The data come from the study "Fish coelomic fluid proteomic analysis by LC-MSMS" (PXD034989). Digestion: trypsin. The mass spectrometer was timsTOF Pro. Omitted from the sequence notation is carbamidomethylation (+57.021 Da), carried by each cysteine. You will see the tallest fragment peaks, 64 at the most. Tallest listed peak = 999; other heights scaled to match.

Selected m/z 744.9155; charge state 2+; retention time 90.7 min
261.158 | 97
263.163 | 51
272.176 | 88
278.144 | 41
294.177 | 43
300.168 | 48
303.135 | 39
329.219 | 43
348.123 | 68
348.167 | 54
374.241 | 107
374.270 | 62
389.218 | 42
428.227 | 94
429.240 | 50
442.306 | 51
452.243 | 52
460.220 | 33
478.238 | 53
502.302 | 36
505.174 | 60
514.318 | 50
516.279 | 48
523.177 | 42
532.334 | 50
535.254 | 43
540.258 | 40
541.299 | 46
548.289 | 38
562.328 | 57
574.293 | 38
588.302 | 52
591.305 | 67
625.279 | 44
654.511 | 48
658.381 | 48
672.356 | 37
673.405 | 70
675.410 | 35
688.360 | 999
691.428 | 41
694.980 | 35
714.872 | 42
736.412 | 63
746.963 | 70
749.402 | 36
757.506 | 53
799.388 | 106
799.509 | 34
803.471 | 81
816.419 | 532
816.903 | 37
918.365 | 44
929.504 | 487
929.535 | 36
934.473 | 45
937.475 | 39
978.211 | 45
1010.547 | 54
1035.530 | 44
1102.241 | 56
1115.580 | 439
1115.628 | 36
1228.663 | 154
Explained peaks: 261.16 = b2; 272.18 = internal LW-CO; 300.17 = internal LW; 374.24 = b3; 428.23 = internal WLQ; 591.31 = y5; 673.41 = b5; 688.36 = y6; 799.39 = y7-NH3; 816.42 = y7; 929.50 = y8; 1115.58 = y9; 1228.66 = y10
First choice: FLLWLQPLTDSR (confident)
Precursor error: +1.9 ppm
Intensity explained: 58%
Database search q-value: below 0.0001
Protein match: Coagulation factor X (FA10, C0HAZ4)
Location: 423-434
Neutral mass: 1487.816 Da
Order not fixed by the main ion series: F1-L2, L8-R12